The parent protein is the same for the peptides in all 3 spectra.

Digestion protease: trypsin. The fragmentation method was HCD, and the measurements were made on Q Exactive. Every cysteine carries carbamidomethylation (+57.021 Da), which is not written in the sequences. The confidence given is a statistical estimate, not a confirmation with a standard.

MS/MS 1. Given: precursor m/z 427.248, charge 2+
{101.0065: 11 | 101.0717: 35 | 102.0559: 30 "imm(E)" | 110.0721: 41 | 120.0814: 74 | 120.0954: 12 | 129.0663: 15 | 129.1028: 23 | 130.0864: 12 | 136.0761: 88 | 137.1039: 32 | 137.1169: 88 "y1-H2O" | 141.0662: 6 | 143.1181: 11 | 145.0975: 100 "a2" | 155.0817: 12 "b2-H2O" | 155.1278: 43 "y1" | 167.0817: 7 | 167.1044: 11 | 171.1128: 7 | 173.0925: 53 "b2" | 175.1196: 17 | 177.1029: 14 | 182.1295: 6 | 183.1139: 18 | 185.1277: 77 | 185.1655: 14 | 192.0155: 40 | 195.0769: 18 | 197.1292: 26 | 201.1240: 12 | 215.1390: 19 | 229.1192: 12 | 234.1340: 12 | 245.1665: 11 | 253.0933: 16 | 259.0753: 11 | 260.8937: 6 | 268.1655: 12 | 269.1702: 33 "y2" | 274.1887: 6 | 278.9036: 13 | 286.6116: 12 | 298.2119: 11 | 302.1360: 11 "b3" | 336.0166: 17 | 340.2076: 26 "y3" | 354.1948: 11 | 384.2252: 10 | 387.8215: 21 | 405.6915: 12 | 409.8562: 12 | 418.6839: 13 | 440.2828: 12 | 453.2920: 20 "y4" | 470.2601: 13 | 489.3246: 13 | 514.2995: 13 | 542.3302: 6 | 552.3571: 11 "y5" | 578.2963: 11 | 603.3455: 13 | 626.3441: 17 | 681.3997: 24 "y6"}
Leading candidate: TAEVLANK(+8)
Confidence: 0.99

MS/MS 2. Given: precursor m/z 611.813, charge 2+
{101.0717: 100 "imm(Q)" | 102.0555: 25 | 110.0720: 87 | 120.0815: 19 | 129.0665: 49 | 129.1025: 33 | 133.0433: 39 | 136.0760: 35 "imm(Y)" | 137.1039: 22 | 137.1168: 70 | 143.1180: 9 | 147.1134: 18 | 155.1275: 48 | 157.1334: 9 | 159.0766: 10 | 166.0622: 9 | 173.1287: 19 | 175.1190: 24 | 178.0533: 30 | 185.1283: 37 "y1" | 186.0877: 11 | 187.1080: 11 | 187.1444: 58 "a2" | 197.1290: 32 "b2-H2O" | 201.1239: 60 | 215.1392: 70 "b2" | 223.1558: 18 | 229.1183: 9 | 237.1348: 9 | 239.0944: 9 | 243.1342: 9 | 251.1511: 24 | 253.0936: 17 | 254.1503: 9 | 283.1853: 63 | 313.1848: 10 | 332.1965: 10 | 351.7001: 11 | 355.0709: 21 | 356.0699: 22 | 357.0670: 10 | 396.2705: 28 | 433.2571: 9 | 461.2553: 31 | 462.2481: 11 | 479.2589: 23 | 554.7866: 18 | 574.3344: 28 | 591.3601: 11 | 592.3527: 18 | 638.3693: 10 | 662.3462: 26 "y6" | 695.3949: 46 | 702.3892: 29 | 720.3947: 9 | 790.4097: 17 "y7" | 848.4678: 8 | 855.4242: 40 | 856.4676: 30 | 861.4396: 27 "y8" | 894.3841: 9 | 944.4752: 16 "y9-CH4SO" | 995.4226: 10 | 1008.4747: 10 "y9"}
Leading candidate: TLM(ox)AQSIYGGR(+10)
Confidence: 0.99

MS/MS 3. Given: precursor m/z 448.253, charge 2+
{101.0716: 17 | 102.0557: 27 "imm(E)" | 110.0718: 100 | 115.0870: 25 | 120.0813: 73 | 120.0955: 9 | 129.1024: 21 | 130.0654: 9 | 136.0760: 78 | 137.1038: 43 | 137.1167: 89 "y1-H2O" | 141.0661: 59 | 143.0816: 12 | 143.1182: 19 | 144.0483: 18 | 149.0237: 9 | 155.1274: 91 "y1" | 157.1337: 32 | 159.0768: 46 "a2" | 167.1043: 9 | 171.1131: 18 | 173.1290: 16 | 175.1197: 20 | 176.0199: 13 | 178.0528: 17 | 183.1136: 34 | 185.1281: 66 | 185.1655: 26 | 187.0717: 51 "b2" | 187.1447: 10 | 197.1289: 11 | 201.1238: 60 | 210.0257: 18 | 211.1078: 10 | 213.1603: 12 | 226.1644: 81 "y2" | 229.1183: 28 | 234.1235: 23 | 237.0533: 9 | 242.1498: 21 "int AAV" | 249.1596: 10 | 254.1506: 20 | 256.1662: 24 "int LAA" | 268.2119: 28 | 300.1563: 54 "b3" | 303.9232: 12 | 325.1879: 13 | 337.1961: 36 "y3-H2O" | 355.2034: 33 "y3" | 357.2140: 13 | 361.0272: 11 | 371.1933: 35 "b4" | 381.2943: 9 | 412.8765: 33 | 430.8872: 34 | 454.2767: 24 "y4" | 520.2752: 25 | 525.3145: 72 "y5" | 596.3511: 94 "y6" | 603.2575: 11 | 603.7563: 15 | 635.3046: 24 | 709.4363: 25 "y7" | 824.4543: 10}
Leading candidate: ADLAAVEAK(+8)
Confidence: 0.99

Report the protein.
Cytoplasmic dynein 1 heavy chain 1 (DYNC1H1, Q14204, Homo sapiens).